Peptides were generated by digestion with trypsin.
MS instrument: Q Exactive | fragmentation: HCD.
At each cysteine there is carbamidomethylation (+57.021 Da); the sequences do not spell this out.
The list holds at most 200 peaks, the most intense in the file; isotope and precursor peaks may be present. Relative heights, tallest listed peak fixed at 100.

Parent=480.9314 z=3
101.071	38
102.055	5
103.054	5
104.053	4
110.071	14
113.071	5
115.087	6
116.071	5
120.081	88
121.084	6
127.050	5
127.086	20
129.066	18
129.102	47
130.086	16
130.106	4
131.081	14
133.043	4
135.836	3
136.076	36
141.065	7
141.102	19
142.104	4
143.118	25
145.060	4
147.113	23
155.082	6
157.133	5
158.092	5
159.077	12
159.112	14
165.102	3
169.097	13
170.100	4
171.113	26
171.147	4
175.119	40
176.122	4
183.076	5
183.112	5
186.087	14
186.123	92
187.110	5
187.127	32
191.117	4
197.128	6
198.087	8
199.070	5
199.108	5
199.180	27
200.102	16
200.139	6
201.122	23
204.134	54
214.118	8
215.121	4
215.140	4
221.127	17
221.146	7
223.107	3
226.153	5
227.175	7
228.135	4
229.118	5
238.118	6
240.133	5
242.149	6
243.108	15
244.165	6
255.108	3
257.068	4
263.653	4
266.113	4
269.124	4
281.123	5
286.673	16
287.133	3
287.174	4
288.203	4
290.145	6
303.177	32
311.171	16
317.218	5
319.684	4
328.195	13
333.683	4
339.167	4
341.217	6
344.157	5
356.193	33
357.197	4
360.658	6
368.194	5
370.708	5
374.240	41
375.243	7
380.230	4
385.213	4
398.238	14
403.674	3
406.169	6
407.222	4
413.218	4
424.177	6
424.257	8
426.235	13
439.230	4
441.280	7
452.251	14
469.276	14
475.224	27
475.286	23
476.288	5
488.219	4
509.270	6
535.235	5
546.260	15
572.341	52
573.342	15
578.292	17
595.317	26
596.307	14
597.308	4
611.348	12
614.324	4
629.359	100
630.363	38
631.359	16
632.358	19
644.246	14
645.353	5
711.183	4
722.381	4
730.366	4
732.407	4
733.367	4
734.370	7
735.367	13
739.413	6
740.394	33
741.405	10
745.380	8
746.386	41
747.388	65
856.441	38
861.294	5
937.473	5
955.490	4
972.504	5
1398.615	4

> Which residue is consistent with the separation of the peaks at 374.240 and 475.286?
Subtraction gives 101.046, which matches the residue mass of threonine (T) (101.048).

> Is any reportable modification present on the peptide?
Nope.

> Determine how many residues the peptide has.
16 residues.

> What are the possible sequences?
LGANIGSAQGPTGLGK (99%)

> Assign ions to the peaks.
imm Q at 101.071, y1-H2O at 129.102, y1-NH3 at 130.086, y1-H2O isotope at 130.106, a2 at 143.118, y1 at 147.113, y3++ at 159.112, b2 at 171.113, y2-H2O at 186.123, y2-NH3 at 187.110, y2-H2O isotope at 187.127, y2 at 204.134, int. GLG at 228.135, b3 at 242.149, int. GAN at 243.108, int. SAQ-H2O at 269.124, y6++ at 286.673, int. SAQ at 287.133, y6++ isotope at 287.174, y3 at 317.218, a4 at 328.195, b4-NH3 at 339.167, int. GSAQ at 344.157, b4 at 356.193, b4 isotope at 357.197, y4 at 374.240, y4 isotope at 375.243, int. PTGLG at 426.235, a5 at 441.280, b5-NH3 at 452.251, b5 at 469.276, y5 at 475.286, y5 isotope at 476.288, b6-NH3 at 509.270, y6 at 572.341, y6 isotope at 573.342, b7-H2O at 595.317, b7-NH3 at 596.307, b7-NH3 isotope at 597.308, y7-H2O at 611.348, y7 at 629.359, y7 isotope at 630.363, y8-H2O at 739.413, y8-NH3 at 740.394, y11-NH3 at 955.490, y11 at 972.504

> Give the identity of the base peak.
It is y7 at m/z 629.359: the last 7 residues (GPTGLGK), charge 1+.

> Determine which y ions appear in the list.
y1, y2, y3, y4, y5, y6, y7 and y11.

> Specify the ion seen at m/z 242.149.
The signal at m/z 242.149 corresponds to b3, namely the first 3 residues (LGA), charge 1+.

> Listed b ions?
b2, b3, b4 and b5.